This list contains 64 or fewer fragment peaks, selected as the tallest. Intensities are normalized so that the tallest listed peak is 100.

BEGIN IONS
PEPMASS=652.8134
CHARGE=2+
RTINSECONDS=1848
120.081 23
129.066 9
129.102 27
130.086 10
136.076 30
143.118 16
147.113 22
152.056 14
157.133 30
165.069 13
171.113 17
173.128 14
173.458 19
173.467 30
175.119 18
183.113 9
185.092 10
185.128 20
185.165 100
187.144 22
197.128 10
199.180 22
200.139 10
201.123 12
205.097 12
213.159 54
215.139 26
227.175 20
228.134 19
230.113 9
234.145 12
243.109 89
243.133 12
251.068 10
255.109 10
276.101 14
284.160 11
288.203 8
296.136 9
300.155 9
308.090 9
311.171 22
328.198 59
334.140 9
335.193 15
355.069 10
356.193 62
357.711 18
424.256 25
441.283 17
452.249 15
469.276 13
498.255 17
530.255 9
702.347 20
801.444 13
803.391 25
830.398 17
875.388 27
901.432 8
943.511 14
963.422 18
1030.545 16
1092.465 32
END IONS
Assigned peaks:
120.081 → imm. F
129.102 → y1-18
130.086 → y1-17
136.076 → imm. Y
147.113 → y1
185.165 → a2
213.159 → b2
234.145 → y2
335.193 → y3
498.255 → y4
702.347 → y6
803.391 → y7
963.422 → y8
1092.465 → y9
First choice: VLEC(+57.02)TGFYTSK (confidence 99%)
Cleavages seen: 8 of 10 | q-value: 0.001 | Specificity: one end was not made by the enzyme

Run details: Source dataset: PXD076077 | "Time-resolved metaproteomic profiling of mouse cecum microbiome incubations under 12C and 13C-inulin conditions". Protease: trypsin. For these measurements the instrument was Orbitrap Fusion and fragmentation was done by HCD.